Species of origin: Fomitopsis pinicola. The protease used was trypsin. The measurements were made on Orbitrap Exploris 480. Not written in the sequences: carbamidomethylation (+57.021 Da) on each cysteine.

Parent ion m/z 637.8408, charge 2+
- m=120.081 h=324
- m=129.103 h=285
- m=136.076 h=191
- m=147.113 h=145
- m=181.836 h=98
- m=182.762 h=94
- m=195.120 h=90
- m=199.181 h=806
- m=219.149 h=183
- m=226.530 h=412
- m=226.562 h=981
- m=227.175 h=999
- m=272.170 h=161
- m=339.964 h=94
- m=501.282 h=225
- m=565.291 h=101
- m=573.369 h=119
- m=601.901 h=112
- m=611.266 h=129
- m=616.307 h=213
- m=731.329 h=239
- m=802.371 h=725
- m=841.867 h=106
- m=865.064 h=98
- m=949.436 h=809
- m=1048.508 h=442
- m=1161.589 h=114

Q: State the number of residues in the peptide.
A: 11 residues in total.

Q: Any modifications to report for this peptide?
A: Modifications to report: none.

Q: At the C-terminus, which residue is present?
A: Residue: arginine (R).

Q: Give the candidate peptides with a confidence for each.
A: {"LLVFADDTQPR": "99%"}

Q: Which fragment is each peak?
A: {"272.170": "y_2", "501.282": "y_4", "616.307": "y_5", "731.329": "y_6", "802.371": "y_7", "949.436": "y_8", "1048.508": "y_9", "1161.589": "y_10", "227.175": "b_2", "199.181": "a_2", "120.081": "Imm-F"}

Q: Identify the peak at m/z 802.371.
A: For m/z 802.371, the assignment is y_7: the last 7 residues (ADDTQPR), charge 1+.

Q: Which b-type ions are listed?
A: b2.

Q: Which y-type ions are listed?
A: y2, y4, y5, y6, y7, y8, y9 and y10.

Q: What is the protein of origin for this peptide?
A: Pre-mRNA-splicing factor RSE1 (DAEQUDRAFT_770201, A0A165L1G2, Daedalea quercina), residues 1016 to 1026; the same sequence is also encoded elsewhere (other genes: 1).